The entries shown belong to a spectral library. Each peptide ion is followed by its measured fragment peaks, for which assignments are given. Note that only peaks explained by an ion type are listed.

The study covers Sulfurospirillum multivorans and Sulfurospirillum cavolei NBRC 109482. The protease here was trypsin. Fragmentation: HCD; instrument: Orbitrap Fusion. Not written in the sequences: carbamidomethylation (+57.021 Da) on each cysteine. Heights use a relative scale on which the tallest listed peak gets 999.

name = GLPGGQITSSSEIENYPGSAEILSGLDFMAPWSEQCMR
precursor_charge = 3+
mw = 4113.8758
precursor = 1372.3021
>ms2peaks
136.08 : 23 [imm(Y)], 175.12 : 44 [y1+], 242.11 : 24 [internal-PGS], 284.14 : 31 [internal-PW], 306.16 : 33 [y2+], 313.15 : 26 [internal-PGSA], 340.16 : 84 [internal-PGGQ], 373.17 : 28 [internal-SGLD], 442.19 : 203 [internal-PGSAE], 453.25 : 65 [internal-PGGQI]
466.19 : 76 [y3+], 510.27 : 43 [b6+], 520.24 : 25 [internal-IENY], 547.23 : 60 [y8++], 554.29 : 34 [internal-PGGQIT], 555.28 : 107 [internal-PGSAEI], 594.25 : 84 [y4+], 595.36 : 25 [a7+], 623.35 : 69 [b7+], 723.29 : 55 [y5+]
724.40 : 67 [b8+], 810.32 : 161 [y6+], 811.43 : 35 [b9+], 898.46 : 22 [b10+], 996.40 : 43 [y7+], 1093.46 : 999 [y8+], 1114.54 : 43 [b12+], 1164.49 : 406 [y9+], 1227.62 : 69 [b13+], 1233.06 : 22 [y22-NH3++]
1241.56 : 62 [y22++], 1295.53 : 128 [y10+], 1356.67 : 28 [b14+], 1442.60 : 68 [y11+], 1470.71 : 27 [b15+], 1557.63 : 68 [y12+], 1616.75 : 37 [b16-NH3+], 1633.77 : 76 [b16+], 1727.73 : 24 [y14+], 1814.77 : 23 [y15+]
Reliability: fairly confident

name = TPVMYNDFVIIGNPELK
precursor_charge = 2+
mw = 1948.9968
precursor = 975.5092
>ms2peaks
120.08 : 297 [imm(F)], 129.10 : 274 [y1-H2O+], 136.08 : 999 [imm(Y)], 147.11 : 283 [y1+], 169.13 : 144 [internal-PV-CO], 171.11 : 353 [a2+], 197.13 : 219 [internal-PV], 199.11 : 515 [b2+], 227.10 : 123 [internal-PE], 260.20 : 245 [y2+]
280.17 : 150 [b3-H2O+], 284.20 : 160 [internal-IIG], 298.18 : 813 [b3+], 328.17 : 140 [internal-PVM], 429.22 : 352 [b4+], 486.29 : 664 [y4+], 592.28 : 143 [b5+], 600.34 : 131 [y5+], 657.36 : 785 [y6+], 770.44 : 451 [y7+]
821.35 : 136 [b7+], 883.53 : 513 [y8+], 982.59 : 255 [y9+], 1067.49 : 154 [b9+], 1068.50 : 170 [b9+ M+1], 1129.66 : 227 [y10+], 1180.57 : 134 [b10+], 1244.69 : 157 [y11+], 1358.73 : 320 [y12+], 1521.80 : 282 [y13+]
1652.83 : 156 [y14+]
Reliability: confident

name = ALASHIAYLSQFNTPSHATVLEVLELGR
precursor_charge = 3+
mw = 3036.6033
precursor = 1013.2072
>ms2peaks
110.07 : 182 [imm(H)], 120.08 : 290 [imm(F)], 136.08 : 164 [imm(Y)], 157.13 : 109 [a2+], 175.12 : 154 [y1+], 185.13 : 171 [b2+], 201.12 : 94 [internal-LS], 345.22 : 94 [y3+], 452.26 : 214 [a5+], 462.25 : 162 [b5-H2O+]
480.26 : 409 [b5+], 565.35 : 135 [a6+], 593.34 : 513 [b6+], 664.38 : 280 [b7+], 760.93 : 216 [y14++], 761.43 : 249 [y14++ M+1], 815.47 : 211 [y7+], 827.44 : 205 [b8+], 928.54 : 167 [y8+], 940.53 : 140 [b9+]
955.48 : 109 [b18++], 1007.54 : 267 [parent-NH3+++], 1027.62 : 102 [y9+], 1049.55 : 181 [y19++], 1050.05 : 295 [y19++ M+1], 1106.09 : 118 [y20++], 1106.59 : 303 [y20++ M+1], 1128.66 : 217 [y10+], 1187.62 : 168 [y21++], 1199.70 : 176 [y11+]
1214.64 : 133 [y22-NH3++], 1223.14 : 380 [y22++], 1223.64 : 999 [y22++ M+1], 1279.69 : 144 [y23++], 1280.19 : 391 [y23++ M+1], 1520.84 : 213 [y14+], 1521.85 : 268 [y14+ M+1]
Reliability: confident